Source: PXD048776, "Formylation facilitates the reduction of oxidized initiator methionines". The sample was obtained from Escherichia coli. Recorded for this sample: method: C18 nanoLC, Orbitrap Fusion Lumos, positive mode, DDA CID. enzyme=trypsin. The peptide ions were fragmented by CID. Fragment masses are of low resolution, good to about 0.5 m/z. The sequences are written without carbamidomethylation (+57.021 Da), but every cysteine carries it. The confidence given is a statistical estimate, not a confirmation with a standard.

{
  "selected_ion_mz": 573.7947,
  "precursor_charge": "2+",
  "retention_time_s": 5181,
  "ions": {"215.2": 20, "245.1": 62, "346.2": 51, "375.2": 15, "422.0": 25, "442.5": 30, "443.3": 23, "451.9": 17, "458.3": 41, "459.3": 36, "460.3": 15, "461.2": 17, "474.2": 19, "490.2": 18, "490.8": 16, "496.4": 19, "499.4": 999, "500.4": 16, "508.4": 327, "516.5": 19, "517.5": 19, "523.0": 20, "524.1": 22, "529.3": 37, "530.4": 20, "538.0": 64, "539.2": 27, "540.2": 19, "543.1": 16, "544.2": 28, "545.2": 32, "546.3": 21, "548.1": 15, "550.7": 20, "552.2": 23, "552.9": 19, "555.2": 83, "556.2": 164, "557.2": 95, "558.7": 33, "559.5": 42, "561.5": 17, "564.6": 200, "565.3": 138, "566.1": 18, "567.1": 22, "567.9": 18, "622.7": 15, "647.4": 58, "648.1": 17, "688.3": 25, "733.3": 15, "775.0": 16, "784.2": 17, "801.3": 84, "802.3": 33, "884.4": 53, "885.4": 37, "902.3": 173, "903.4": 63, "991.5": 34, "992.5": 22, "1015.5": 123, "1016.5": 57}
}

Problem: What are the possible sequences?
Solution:
* EGINCNLTLL (confidence 0.99)

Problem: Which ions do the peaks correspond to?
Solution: 245.1 = y2 | 346.2 = y3 | 459.3 = y4 | 688.3 = b6 | 801.3 = b7 | 902.3 = b8 | 1015.5 = b9 | 555.2 = y5-H2O | 556.2 = b5-H2O | 884.4 = b8-H2O | 564.6 = precursor-H2O++ | 460.3 = y4 13C | 802.3 = b7 13C | 903.4 = b8 13C | 1016.5 = b9 13C